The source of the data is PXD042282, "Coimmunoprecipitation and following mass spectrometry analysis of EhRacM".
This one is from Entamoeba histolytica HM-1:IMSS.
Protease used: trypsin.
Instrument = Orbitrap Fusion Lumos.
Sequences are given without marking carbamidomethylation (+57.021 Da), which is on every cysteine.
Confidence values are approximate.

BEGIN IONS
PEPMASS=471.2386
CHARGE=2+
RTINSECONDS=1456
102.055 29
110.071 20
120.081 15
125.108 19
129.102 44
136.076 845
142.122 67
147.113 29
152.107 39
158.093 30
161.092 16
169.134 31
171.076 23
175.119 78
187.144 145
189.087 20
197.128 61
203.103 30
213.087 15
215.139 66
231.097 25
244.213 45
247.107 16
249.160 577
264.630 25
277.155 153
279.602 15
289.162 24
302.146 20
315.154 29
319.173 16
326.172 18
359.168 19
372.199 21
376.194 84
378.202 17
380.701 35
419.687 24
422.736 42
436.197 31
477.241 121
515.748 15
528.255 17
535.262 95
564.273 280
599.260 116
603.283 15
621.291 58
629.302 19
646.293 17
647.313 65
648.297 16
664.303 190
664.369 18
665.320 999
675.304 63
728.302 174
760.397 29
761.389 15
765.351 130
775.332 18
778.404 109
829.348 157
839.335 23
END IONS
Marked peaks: y1 +R = 175.119, y3 +SG = 319.173, y4 +G = 376.194, y5 +T = 477.241, y6 +S = 564.273, y7 +T = 665.320, y8 +L = 778.404, b2 +YL = 277.155, b3 +T = 378.202, y1-NH3 = 158.093, y3-NH3 = 302.146, y4-NH3 = 359.168, y7-H2O = 647.313, y7-NH3 = 648.297, y8-H2O = 760.397, y8-H2O^2 = 380.701, a2 = 249.160, internal-TS-CO = 161.092, internal-TS-H2O = 171.076, internal-TS = 189.087, imm(Y) = 136.076
Candidate: YLTSTGSGR
Confidence in the match: very high, 99%
Modifications: none
Chemical formula: C39H64N12O15
Theoretical neutral mass: 940.4614 Da
Protein match: Uncharacterized protein (EHI_141330, C4LW18)
Protein positions: 308-316
Taxon: Entamoeba histolytica
Observed mass: 940.463 Da
Probably co-isolated: LTEYM[Oxidation]NR, 2+, precursor 471.72. Ions: b2 = 215.139, y2 = 289.162, y3 = 436.197, y4 = 599.260, y5 = 728.302, y6 = 829.348